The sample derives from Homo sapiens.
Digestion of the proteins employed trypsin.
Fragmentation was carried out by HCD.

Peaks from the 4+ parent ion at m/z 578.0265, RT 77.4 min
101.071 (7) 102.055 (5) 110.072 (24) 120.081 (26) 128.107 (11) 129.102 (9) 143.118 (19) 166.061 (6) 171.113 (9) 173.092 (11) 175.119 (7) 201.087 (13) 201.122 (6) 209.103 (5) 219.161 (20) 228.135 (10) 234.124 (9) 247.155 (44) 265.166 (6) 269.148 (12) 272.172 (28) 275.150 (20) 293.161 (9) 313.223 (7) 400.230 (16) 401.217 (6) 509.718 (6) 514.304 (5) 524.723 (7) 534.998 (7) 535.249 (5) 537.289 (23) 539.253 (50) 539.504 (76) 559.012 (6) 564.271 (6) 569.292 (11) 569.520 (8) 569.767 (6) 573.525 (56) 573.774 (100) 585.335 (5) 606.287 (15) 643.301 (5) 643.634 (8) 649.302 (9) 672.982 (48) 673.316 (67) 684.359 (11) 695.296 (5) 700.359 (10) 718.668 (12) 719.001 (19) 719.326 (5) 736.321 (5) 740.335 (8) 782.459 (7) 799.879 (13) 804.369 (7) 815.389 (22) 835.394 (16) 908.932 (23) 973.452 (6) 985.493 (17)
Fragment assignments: 101.071 (imm Q); 102.055 (imm E); 110.072 (imm H); 120.081 (imm F); 128.107 (a1); 173.092 (internal-AE-CO); 175.119 (y1); 201.087 (internal-AE); 209.103 (internal-HA); 265.166 (a2); 269.148 (y4^2); 272.172 (y2); 275.150 (b2-H2O); 293.161 (b2); 400.230 (y3); 537.289 (y4); 539.253 (y17^4); 539.504 (y17^4 iso1); 564.271 (y8^2); 573.525 (parent-H2O^4); 573.774 (parent-NH3^4); 606.287 (y14^3); 649.302 (y15^3); 672.982 (y16^3); 673.316 (y16^3 iso1); 684.359 (y5); 718.668 (y17^3); 719.001 (y17^3 iso1); 740.335 (b12-H2O^2); 799.879 (y12^2); 804.369 (b13-H2O^2); 835.394 (y13^2); 908.932 (y14^2); 973.452 (y15^2)
Suggested sequence: (+42.01)-LHAEFAAERDWEQFHQPR
Estimated confidence: high
Calculated mass: 2308.0774 Da
Mass error: -0.2 ppm
Share of listed intensity explained: 72%
Residues whose order the peaks leave open: A7-D10, W11-Q13